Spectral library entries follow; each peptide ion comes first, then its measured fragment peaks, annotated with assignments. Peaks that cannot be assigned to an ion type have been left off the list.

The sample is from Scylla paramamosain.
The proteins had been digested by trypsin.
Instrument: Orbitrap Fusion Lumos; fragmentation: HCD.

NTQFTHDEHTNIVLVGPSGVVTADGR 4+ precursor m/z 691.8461
    m/z 101.071, intensità 118 imm Q
    m/z 110.071, intensità 102 imm H
    m/z 120.081, intensità 92 imm F
    m/z 127.087, intensità 135 internal GP-CO
    m/z 129.102, intensità 127 internal VG-CO
    m/z 155.081, intensità 92 internal GP
    m/z 157.097, intensità 77 internal VG
    m/z 158.092, intensità 118 y1-NH3
    m/z 175.119, intensità 284 y1
    m/z 215.114, intensità 96 y2-NH3
    m/z 216.098, intensità 112 b2
    m/z 224.103, intensità 210 internal GPS-H2O
    m/z 232.140, intensità 909 y2
    m/z 242.113, intensità 107 internal GPS
    m/z 244.093, intensità 67 internal ADG
    m/z 330.141, intensità 75 y3-NH3
    m/z 344.156, intensità 70 b3
    m/z 347.167, intensità 109 y3
    m/z 418.204, intensità 234 y4
    m/z 519.252, intensità 798 y5
    m/z 555.733, intensità 117 b9++
    m/z 597.253, intensità 117 b10-H2O++
    m/z 606.257, intensità 181 b10++
    m/z 618.320, intensità 825 y6
    m/z 654.272, intensità 386 b11-H2O++
    m/z 663.278, intensità 999 b11++
    m/z 710.815, intensità 117 b12-H2O++
    m/z 711.312, intensità 125 b12-H2O++ M+1
    m/z 717.388, intensità 118 y7
    m/z 719.820, intensità 774 b12++
    m/z 760.349, intensità 83 b13-H2O++
    m/z 760.845, intensità 92 b13-NH3++
    m/z 769.354, intensità 433 b13++
    m/z 774.410, intensità 253 y8
    m/z 825.896, intensità 149 b14++
    m/z 844.357, intensità 83 b7
    m/z 861.442, intensità 285 y9
    m/z 940.482, intensità 146 y10-H2O
    m/z 958.494, intensità 80 y10
    m/z 973.400, intensità 87 b8
    m/z 1015.516, intensità 92 y11
    m/z 1096.571, intensità 278 y12-H2O
    m/z 1110.458, intensità 94 b9
    m/z 1123.553, intensità 276 b21++
    m/z 1438.635, intensità 65 b12
Posterior probability: 99%